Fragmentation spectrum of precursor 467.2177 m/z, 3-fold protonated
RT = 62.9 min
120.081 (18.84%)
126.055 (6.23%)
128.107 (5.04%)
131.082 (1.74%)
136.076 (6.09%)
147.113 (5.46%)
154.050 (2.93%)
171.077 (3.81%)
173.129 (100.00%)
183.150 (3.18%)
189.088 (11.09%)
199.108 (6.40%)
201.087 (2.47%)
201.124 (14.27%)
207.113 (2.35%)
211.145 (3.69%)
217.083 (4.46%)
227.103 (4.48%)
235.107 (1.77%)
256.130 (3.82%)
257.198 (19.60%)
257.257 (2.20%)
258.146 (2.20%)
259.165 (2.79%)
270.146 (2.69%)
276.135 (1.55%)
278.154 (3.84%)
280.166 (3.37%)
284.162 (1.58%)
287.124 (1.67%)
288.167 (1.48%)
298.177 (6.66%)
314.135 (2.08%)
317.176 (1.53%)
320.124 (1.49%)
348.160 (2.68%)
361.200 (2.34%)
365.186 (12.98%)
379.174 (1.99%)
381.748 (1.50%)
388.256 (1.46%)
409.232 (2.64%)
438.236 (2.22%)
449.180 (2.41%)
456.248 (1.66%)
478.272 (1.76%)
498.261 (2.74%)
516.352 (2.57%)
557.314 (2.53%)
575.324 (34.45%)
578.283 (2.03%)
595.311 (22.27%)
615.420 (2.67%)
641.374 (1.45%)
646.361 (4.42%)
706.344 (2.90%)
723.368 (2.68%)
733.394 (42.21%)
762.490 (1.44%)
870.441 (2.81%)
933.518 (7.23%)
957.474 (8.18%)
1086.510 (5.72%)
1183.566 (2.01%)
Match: SEPESFQPHRW
Estimated probability: 0.99
Close rivals: none found
Modifications: none
Calculated mass: 1398.6317 Da
Bond coverage: 8 of 10
From protein: Sterol 26-hydroxylase, mitochondrial (CYP27A1, Q02318)
Residues: 439-449
Neutral mass: 1398.631 Da
Fragment assignments: 361.20 [y(2)], 498.26 [y(3)], 595.31 [y(4)], 723.37 [y(5)], 870.44 [y(6)], 957.47 [y(7)], 1086.51 [y(8)], 1183.57 [y(9)], 217.08 [b(2)], 314.14 [b(3)], 578.28 [y(4)-NH3], 706.34 [y(5)-NH3], 189.09 [a(2)], 120.08 [imm. F]

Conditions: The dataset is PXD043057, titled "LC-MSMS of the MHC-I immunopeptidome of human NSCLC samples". Species of origin: Homo sapiens. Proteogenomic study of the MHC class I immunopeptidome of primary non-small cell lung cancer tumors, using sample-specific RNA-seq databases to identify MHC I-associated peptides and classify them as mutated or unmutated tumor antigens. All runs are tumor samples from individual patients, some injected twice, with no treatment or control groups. Sample details: material: lung tumor tissue; clinical group: non-small cell lung carcinoma; extract: MHC class I immunoprecipitation (W6/32), eluted peptides. The analysis was done without digesting the sample with a protease. Instrument = orbitrap.